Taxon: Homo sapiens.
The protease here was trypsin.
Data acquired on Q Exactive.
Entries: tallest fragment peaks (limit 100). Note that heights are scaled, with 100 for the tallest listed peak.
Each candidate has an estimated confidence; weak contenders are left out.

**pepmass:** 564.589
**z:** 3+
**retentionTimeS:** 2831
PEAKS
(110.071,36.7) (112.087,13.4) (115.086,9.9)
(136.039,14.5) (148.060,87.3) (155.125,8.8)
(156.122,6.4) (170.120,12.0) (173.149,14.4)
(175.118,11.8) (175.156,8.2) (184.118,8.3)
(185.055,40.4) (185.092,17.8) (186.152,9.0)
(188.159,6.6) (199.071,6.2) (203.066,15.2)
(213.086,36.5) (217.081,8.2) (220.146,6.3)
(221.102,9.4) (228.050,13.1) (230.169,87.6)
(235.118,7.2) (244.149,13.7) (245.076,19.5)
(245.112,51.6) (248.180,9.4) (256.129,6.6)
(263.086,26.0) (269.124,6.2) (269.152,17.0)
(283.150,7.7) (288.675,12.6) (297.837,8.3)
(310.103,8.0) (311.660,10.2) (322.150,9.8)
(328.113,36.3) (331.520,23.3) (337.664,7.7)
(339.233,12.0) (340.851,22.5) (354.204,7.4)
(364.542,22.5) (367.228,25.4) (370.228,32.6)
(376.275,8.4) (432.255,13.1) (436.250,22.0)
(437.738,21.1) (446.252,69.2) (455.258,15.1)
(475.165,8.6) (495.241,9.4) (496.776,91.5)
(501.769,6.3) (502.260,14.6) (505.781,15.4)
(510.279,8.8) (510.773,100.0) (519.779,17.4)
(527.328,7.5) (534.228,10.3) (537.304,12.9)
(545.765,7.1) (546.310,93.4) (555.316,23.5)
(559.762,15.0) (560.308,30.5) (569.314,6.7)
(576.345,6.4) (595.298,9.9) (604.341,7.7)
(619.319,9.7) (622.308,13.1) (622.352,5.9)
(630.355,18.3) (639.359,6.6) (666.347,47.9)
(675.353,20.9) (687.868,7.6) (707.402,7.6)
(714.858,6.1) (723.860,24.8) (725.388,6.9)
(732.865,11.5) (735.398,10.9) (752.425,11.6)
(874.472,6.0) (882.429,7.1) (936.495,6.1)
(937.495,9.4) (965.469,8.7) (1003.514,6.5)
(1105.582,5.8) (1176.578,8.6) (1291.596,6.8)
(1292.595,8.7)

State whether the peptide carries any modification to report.
Reportable modification: yes; a TMT 6/10/11-plex tag on the N-terminus and phosphorylation on S2.

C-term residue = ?
Glutamate [E].

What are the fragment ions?
148.060  y_1
263.086  y_2
475.165  y_4
367.228  b_1
184.118  b_1++
534.228  b_2
495.241  b_6++
559.762  b_7++
245.076  y_2-H2O
436.250  b_2-H3PO4
283.150  b_3-H3PO4++
622.308  b_4-H3PO4
311.660  b_4-H3PO4++
735.398  b_5-H3PO4
446.252  b_6-H3PO4++
510.773  b_7-H3PO4++
560.308  b_8-H3PO4++
666.347  b_10-H3PO4++
723.860  b_11-H3PO4++
339.233  a_1
328.113  internal PDD
110.071  imm(H)
112.087  imm(R-NH3)
230.169  cleaved tag

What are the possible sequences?
[TMT6plex]-HS[Phospho]EGLREVPDDE
Reliability: 99%

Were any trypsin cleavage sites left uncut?
Number missed: 1, directly after R6.

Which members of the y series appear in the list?
y1, y2 and y4.

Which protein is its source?
MTOR-associated protein MEAK7 (MEAK7, Q6P9B6), residues 445 to 456.

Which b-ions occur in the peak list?
b1, b2, b6 and b7.